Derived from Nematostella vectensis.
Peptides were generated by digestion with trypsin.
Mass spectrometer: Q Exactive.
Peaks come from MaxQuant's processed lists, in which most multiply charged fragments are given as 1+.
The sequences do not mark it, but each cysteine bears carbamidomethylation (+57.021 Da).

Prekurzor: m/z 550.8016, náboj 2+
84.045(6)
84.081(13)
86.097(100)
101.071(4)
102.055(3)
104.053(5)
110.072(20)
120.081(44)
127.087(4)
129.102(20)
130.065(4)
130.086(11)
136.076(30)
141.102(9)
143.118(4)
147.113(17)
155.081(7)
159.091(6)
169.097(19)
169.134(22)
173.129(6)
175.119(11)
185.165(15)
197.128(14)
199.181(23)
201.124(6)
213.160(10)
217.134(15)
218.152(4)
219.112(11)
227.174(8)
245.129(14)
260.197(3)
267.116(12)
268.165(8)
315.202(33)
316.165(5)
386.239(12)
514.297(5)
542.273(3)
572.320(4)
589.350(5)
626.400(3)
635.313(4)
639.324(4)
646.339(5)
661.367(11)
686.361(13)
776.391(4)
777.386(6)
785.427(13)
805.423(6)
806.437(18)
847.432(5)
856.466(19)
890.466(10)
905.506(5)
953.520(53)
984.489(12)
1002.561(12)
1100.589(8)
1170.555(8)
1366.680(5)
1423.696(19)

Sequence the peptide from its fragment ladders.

The precursor at m/z 550.8016, charge 2+, has a neutral mass of 1099.589 Da.

Starting from water plus a proton (19.018), the y series reads from the C-terminus:
y1 147.113: +128.095 = K
y2 218.152: +71.039 = A
y3 315.202: +97.050 = P
y4 386.239: +71.037 = A
y5 572.320: +186.081 = W
y6 686.361: +114.041 = N
y7 785.427: +99.066 = V
y8 856.466: +71.039 = A
y9 953.520: +97.054 = P
MH+ - last y ion: 147.08 = F

b-ion series, N-terminus onward, starting at 1.007 (a proton):
b2 245.129: +244.122 = a gap that fits F + P, or L/I + M (order open)
b3 316.165: +71.036 = A

The matching sequence is FPAVNWAPAK, which has a calculated mass of 1099.581 Da.

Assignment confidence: probable, 90%
Peak identities: immonium K-17 at 84.081; immonium F at 120.081; y1-18 at 129.102; y1-17 at 130.086; y1 at 147.113; immonium W at 159.091; y2-17 at 201.124; a2 at 217.134; y2 at 218.152; b2 at 245.129; internal-PAV at 268.165; y3 at 315.202; b3 at 316.165; y4 at 386.239; y5 at 572.320; internal-PAVNWA at 639.324; y6 at 686.361; y7 at 785.427; y8 at 856.466; y9 at 953.520; precursor at 1100.589